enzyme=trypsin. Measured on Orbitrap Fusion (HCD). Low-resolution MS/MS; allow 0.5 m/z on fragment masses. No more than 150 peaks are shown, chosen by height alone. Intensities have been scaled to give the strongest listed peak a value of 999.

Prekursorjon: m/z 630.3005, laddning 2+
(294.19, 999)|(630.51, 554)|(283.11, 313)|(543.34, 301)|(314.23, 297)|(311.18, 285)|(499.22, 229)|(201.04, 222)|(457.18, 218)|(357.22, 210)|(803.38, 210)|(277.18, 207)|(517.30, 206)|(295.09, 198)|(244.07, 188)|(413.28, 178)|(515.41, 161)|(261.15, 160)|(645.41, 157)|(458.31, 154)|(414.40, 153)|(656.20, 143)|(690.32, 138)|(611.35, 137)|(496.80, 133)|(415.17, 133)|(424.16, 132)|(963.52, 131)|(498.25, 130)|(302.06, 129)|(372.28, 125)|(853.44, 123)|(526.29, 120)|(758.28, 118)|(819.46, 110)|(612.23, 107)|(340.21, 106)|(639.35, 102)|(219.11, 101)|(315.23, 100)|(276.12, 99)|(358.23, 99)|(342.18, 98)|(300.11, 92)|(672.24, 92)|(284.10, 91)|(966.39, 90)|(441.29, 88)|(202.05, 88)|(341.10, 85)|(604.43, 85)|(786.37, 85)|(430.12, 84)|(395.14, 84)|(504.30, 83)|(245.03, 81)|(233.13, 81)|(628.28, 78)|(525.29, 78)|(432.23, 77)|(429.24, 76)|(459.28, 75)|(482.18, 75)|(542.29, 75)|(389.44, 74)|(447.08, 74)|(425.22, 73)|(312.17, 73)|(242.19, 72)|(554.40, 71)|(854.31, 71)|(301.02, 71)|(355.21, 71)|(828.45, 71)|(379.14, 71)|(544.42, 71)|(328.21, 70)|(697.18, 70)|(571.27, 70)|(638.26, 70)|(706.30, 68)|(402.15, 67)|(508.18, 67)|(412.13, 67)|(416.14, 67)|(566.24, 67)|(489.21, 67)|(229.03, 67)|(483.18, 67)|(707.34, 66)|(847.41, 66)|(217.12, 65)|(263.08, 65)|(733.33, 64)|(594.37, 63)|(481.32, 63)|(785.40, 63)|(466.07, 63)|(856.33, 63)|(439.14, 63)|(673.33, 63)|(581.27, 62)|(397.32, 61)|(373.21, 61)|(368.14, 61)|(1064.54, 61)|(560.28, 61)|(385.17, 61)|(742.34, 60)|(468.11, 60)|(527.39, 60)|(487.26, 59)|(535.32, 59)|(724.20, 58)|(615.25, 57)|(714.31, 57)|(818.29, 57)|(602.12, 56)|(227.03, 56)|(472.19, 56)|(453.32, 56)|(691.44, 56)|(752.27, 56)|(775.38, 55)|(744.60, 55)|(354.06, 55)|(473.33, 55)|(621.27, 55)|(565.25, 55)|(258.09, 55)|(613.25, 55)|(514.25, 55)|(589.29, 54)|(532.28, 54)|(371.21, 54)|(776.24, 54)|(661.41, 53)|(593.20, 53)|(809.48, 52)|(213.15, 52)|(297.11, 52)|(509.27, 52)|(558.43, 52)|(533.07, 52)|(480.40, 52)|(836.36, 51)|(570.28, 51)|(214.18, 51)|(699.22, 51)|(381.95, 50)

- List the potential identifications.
  IGEDQLFYFQ
Certainty: 0.95
Alternative assignments: IGEDQIFYFQ (0.05)
The sequence fits with Ile and with Leu.

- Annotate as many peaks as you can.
  276.12 → y2-H2O
277.18 → y2-NH3
294.19 → y2
300.11 → b3
457.18 → y3
525.29 → b5-H2O
526.29 → b5-NH3
543.34 → b5
544.42 → b5+i
604.43 → y4
638.26 → b6-H2O
639.35 → b6-NH3
656.20 → b6
785.40 → b7-H2O
786.37 → b7-NH3
803.38 → b7
966.39 → b8

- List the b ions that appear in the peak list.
  b3, b5, b6, b7 and b8.